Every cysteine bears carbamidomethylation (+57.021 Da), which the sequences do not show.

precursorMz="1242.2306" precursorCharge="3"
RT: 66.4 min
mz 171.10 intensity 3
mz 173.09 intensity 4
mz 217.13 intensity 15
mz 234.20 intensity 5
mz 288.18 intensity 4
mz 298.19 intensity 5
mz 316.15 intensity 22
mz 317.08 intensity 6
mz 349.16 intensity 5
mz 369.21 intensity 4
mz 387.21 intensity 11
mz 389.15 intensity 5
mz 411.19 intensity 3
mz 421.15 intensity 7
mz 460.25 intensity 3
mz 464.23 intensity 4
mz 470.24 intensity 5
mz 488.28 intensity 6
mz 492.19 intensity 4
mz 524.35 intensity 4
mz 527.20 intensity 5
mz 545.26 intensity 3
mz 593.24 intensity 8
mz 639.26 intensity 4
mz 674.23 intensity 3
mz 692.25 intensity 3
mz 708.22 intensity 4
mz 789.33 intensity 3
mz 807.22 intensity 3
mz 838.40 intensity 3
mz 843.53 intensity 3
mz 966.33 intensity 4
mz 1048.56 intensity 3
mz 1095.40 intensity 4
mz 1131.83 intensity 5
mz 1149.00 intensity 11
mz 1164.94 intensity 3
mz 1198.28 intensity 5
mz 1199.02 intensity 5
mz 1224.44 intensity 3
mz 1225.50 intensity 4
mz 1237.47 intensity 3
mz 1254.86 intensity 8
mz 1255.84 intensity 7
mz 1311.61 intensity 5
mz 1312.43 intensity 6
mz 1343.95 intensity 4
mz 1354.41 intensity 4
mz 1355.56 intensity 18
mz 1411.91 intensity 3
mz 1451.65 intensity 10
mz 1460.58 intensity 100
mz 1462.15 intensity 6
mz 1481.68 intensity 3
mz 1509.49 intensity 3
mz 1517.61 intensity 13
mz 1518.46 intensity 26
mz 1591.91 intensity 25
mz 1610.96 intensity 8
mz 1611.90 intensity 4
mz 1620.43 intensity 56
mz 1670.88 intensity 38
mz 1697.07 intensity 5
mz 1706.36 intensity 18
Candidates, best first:
1. TDVATGFDPLSLLVAETEQQQKEEEEEDEDDSK - 99%
PTMs: none | Formula: C155H242N38O68 | Calculated mass: 3723.6647 Da | Mass error: +1.4 ppm | Intensity explained: 28% | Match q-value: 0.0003 | Protein's organism: Homo sapiens | Measured neutral mass: 3723.670 Da
Ions assigned: 217.13 b2, 234.20 y2, 288.18 a3, 298.19 b3-H2O, 316.15 b3, 349.16 y3, 369.21 b4-H2O, 387.21 b4, 460.25 a5, 464.23 y4, 470.24 b5-H2O, 488.28 b5, 527.20 b6-H2O, 545.26 b6, 593.24 y5, 692.25 b7, 708.22 y6, 789.33 b8-H2O, 966.33 y8, 1048.56 y17++, 1095.40 y9, 1198.28 y20++, 1224.44 y10, 1451.65 y25-NH3++, 1481.68 y12, 1517.61 y26++, 1610.96 y28-NH3++

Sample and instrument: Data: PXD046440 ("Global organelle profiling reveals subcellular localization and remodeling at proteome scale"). Species listed for the study: Homo sapiens and Human coronavirus OC43. Sample details: strain: HEK293; material: cells. The protease used was trypsin. Fragmentation was carried out by HCD, with Orbitrap Fusion Lumos as the instrument. Fragment tolerance: 0.5 m/z.